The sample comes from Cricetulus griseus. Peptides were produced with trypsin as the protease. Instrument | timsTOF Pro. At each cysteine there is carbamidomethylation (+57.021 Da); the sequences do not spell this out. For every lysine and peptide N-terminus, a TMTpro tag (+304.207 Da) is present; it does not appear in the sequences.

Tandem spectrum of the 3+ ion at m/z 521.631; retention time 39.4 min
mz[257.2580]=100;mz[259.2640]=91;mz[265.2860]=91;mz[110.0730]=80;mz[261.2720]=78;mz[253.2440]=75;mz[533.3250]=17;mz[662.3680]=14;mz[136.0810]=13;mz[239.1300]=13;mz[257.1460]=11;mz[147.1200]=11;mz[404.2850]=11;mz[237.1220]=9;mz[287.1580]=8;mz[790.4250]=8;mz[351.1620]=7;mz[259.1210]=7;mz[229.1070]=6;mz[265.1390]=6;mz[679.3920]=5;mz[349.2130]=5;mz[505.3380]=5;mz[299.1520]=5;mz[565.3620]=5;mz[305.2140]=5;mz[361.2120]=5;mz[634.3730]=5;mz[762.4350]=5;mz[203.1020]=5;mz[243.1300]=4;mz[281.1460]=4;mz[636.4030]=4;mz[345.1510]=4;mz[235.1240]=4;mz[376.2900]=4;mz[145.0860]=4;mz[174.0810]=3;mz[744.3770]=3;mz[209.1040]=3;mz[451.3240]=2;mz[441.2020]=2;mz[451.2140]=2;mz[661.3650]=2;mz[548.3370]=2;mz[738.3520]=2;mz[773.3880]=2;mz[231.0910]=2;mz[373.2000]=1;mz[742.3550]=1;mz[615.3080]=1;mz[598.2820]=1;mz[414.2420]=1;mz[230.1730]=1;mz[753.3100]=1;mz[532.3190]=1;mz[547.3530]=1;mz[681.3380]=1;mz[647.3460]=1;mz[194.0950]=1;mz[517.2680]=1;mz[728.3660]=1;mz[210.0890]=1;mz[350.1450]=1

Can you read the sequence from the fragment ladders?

Precursor neutral mass is 1561.871 Da (m/z 521.631, charge state 3+).

y fragments, read from the C-terminus, starting with one water and one proton (19.018):
y1 451.3240: +432.3062 = K(+304.21)
y2 565.3620: +114.0380 = N
y3 636.4030: +71.0410 = A
Step from the last y ion to MH+: 926.48 = unidentified residues

b ladder (N-terminus first), start = proton (1.007):
b1 404.2850: +403.2777 = V with the terminal +304.21
b2 533.3250: +129.0400 = E
b3 662.3680: +129.0430 = E
b4 790.4250: +128.0570 = Q

Joining the ladders at b 790.4250 and y 636.4030: 137.06 = H

The spectrum is assigned to VEEQHANK, calculated mass 1561.871 Da.

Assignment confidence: secure
Interpreted peaks:
- y1+, 451.32
- y2+, 565.36
- y3+, 636.40
- b1+, 404.29
- b2+, 533.33
- b3+, 662.37
- b4+, 790.43
- y2-H2O+, 547.35
- y2-NH3+, 548.34
- a1+, 376.29
- a3+, 634.37
- a4+, 762.44
- imm H, 110.07
- intact tag, 305.21